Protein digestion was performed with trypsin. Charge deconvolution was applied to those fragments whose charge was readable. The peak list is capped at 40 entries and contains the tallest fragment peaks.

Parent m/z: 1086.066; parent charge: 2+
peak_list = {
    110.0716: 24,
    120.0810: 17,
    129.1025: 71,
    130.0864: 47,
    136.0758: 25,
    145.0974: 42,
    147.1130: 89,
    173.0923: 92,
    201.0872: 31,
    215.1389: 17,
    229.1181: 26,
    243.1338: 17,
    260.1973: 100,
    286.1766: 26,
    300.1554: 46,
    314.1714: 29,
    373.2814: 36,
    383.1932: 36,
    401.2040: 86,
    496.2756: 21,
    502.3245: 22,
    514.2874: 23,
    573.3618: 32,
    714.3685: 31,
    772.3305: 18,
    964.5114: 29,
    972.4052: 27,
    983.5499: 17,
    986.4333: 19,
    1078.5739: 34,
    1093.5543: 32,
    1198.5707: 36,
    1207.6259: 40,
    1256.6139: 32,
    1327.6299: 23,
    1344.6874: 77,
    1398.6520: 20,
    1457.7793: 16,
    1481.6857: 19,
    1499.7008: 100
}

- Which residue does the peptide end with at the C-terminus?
  It is lysine (K).

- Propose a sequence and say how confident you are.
    TALDLAELHEYNEVAEILK (confidence 0.99)

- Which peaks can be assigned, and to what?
  y2 260.1973
b13 1499.7008
b2 173.0923
y1 147.1130
b4 401.2040
y11 1344.6874
y1-H2O 129.1025
y1-NH3 130.0864
int ALD 300.1554
a2 145.0974
y10 1207.6259
b4-H2O 383.1932
y3 373.2814
y9 1078.5739
b11 1256.6139
y5 573.3618
b10 1093.5543
int AE 201.0872
b7 714.3685
int LAE 314.1714
b9 964.5114
int LD 229.1181
b3 286.1766
Imm-Y 136.0758
Imm-H 110.0716
b5 514.2874
y4 502.3245
b5-H2O 496.2756
b13-H2O 1481.6857
int EL-CO 215.1389
int EL 243.1338

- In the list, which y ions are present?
  y1, y2, y3, y4, y5, y9, y10 and y11.

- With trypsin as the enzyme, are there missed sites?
  Zero missed sites.

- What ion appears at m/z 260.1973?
  The annotation at m/z 260.1973 is y2, which stands for the last 2 residues (LK), charge 1+.